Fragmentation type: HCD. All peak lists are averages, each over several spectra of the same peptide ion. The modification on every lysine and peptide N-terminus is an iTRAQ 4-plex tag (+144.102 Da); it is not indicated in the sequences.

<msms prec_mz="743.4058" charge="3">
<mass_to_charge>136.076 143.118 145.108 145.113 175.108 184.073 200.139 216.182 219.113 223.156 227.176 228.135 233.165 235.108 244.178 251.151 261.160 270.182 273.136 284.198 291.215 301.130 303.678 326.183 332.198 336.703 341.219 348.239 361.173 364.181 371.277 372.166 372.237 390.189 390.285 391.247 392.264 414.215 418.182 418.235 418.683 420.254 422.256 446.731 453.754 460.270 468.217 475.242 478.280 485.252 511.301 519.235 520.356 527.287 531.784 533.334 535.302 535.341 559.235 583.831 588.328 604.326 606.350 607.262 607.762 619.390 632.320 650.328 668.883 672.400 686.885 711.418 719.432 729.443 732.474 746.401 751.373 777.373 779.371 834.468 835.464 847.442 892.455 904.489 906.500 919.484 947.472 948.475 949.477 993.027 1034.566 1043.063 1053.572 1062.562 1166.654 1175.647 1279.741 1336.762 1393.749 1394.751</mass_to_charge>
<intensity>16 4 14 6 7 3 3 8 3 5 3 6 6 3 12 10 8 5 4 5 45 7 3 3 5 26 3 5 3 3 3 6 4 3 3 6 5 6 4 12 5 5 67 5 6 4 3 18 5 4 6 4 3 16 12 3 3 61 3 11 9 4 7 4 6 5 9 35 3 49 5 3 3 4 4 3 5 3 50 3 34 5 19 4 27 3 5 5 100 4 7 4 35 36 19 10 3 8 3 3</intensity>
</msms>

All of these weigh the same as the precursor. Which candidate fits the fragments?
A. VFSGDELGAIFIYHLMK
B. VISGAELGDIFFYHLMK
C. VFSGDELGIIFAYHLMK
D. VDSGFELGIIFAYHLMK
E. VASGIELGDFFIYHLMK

C, VFSGDELGIIFAYHLMK. Matched b and y ions stand at 22 for A, 11 for B, 30 for C, 26 for D and 11 for E.

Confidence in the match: very high
Annotation:
  291.215 y1
  422.256 y2
  535.341 y3
  672.400 y4
  336.703 y4²⁺
  835.464 y5
  418.235 y5²⁺
  906.500 y6
  453.754 y6²⁺
  1053.572 y7
  527.287 y7²⁺
  1166.654 y8
  583.831 y8²⁺
  1279.741 y9
  1336.762 y10
  668.883 y10²⁺
  919.484 y15²⁺
  993.027 y16²⁺
  244.178 b1
  391.247 b2
  478.280 b3
  535.302 b4
  650.328 b5
  779.371 b6
  892.455 b7
  949.477 b8
  1062.562 b9
  1175.647 b10
  1393.749 b12
  847.442 b14²⁺
  460.270 b3-H2O
  632.320 b5-H2O
  216.182 a1
  751.373 a6
  1034.566 a9
  219.113 internal FA
  223.156 internal HL-CO
  227.176 internal II
  233.165 internal IF-CO
  235.108 internal FS
  251.151 internal HL
  261.160 internal IF
  273.136 internal YH-CO
  284.198 internal LGI
  301.130 internal YH
  332.198 internal IFA
  372.166 internal AYH
  414.215 internal YHL
  485.252 internal AYHL
  519.235 internal FAYH
  136.076 imm Y
  145.108 whole tag
  1394.751 b12 isotope